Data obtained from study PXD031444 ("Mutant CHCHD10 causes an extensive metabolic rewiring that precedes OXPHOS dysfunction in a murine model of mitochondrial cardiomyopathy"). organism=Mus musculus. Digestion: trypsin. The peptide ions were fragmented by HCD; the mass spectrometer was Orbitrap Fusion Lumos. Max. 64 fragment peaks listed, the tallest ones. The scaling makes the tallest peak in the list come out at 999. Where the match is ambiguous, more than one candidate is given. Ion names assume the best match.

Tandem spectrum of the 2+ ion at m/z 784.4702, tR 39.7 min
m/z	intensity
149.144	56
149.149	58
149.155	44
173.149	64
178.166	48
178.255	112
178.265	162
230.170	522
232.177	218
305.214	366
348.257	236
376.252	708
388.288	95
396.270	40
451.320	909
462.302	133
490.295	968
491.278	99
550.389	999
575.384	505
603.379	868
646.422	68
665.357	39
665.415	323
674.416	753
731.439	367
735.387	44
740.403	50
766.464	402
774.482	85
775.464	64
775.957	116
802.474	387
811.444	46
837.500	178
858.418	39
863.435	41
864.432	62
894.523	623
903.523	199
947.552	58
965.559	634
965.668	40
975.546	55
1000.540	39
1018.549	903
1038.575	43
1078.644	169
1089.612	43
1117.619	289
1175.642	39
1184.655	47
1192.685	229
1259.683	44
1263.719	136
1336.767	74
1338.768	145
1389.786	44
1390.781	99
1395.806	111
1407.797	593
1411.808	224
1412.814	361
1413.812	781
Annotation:
451.320,y1
550.389,y2
665.415,y3
766.464,y4
837.500,y5
894.523,y6
965.559,y7
1078.644,y8
1192.685,y9
376.252,b1
490.295,b2
603.379,b3
674.416,b4
731.439,b5
802.474,b6
903.523,b7
1018.549,b8
1117.619,b9
947.552,y7-H2O
1000.540,b8-H2O
348.257,a1
462.302,a2
575.384,a3
646.422,a4
774.482,a6
775.464,prec-H2O(2+)
775.957,prec-NH3(2+)
305.214,intact tag
First choice: (+304.21)-ANIAGATDVK(+304.21)
Reliability: 0.99
PTMs: a TMTpro tag on the N-terminus and a TMTpro tag on K10
Molecular formula: C56[13C]14H120N14[15N]4O21
Theoretical neutral mass: 1566.9227 Da
Intensity explained: 71%
Bonds covered: 9 of 9
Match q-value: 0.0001
Protein: Titin (Ttn, A2ASS6)
Observed mass: 1566.926 Da